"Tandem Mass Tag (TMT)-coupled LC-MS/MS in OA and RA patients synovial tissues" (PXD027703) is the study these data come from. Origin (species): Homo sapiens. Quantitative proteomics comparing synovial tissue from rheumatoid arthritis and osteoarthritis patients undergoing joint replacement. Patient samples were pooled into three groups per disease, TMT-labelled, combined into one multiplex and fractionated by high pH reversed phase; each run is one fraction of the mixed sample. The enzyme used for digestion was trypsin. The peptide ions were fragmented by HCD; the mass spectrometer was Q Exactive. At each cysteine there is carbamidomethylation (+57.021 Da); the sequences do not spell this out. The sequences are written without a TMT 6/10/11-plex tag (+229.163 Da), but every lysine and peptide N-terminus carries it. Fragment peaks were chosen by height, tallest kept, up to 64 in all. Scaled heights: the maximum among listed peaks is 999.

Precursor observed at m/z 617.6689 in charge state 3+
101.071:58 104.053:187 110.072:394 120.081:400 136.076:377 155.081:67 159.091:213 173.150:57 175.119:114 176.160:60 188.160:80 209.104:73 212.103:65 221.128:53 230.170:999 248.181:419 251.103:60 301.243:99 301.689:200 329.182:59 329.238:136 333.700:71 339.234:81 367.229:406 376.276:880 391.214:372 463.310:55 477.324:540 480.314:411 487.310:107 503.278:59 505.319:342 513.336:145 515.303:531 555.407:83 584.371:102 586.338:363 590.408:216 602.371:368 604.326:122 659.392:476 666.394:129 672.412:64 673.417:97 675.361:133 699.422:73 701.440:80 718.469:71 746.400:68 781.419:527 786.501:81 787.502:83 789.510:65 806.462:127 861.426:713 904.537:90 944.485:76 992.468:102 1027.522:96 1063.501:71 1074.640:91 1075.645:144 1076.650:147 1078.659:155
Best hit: HLWDYTFGPEK (prob. 99%)
PTMs: only the fixed ones; Elemental formula: C83[13C]8H129N17[15N]2O22; Calculated mass: 1849.9769 Da; Explained intensity: 54%; Measured neutral mass: 1849.985 Da; Residues whose order the peaks leave open: none
Fragment annotation:
101.071 58 unknown
104.053 187 unknown
110.072 394 imm H
120.081 400 imm F
136.076 377 imm Y
155.081 67 int. GP
159.091 213 imm W
173.150 57 unknown
175.119 114 unknown
176.160 60 unknown
188.160 80 unknown
209.104 73 unknown
212.103 65 unknown
221.128 53 unknown
230.170 999 cleaved tag
248.181 419 unknown
251.103 60 unknown
301.243 99 unknown
301.689 200 y3^2
329.182 59 unknown
329.238 136 unknown
333.700 71 b3^2
339.234 81 a1
367.229 406 b1
376.276 880 y1
391.214 372 b4^2
463.310 55 unknown
477.324 540 unknown
480.314 411 b2
487.310 107 y2-H2O
503.278 59 unknown
505.319 342 y2
513.336 145 unknown
515.303 531 unknown
555.407 83 unknown
584.371 102 unknown
586.338 363 unknown
590.408 216 unknown
602.371 368 y3
604.326 122 unknown
659.392 476 y4
666.394 129 b3
672.412 64 unknown
673.417 97 unknown
675.361 133 unknown
699.422 73 unknown
701.440 80 unknown
718.469 71 unknown
746.400 68 unknown
781.419 527 b4
786.501 81 unknown
787.502 83 unknown
789.510 65 unknown
806.462 127 y5
861.426 713 unknown
904.537 90 unknown
944.485 76 b5
992.468 102 unknown
1027.522 96 b6-H2O
1063.501 71 unknown
1074.640 91 unknown
1075.645 144 unknown
1076.650 147 unknown
1078.659 155 unknown